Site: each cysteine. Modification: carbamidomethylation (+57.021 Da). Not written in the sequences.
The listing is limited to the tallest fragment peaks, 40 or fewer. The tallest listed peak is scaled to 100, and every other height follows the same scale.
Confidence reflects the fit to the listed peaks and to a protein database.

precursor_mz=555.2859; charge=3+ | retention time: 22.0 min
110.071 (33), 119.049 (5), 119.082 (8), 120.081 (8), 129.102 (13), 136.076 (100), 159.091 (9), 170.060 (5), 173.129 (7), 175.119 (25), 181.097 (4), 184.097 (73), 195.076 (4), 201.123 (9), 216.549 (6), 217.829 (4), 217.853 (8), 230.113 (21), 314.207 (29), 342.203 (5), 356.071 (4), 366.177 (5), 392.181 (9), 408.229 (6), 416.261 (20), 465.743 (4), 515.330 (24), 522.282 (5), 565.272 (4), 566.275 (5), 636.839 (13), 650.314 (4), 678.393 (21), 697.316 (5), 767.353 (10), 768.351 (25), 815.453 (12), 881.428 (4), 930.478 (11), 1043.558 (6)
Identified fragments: 110.071 (Imm-H), 136.076 (Imm-Y), 175.119 (y1), 230.113 (int(TQ)), 366.177 (int(IDH)), 392.181 (b2), 408.229 (y7^2), 416.261 (y4), 465.743 (y8^2), 515.330 (y5), 522.282 (y9^2), 636.839 (y11^2), 678.393 (y6), 815.453 (y7), 930.478 (y8), 1043.558 (y9)
Candidate: YK(succ)TQIDHYVGIAR (confidence 99%)
Formula: C75H114N20O23
Mass error: -0.4 ppm
Intensity explained: 55%
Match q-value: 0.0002
Taxon: Mus musculus

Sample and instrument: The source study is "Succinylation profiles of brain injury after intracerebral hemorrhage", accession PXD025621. The analysed material came from Mus musculus. The study asks how lysine succinylation of brain proteins changes after intracerebral hemorrhage in mice. Hemorrhage was induced by collagenase injection into the left striatum, with saline-injected sham controls. Brain tissue was taken 3 days later for label-free quantitative succinylproteomics, with three biological replicates per group. Experimental condition: strain: C57BL/6; material: brain tissue; treatment: sham (saline injection); time: 3 days after surgery; extract: succinyllysine-enriched peptides. The protease here was trypsin. MS2 spectra: HCD, acquired on Q Exactive HF.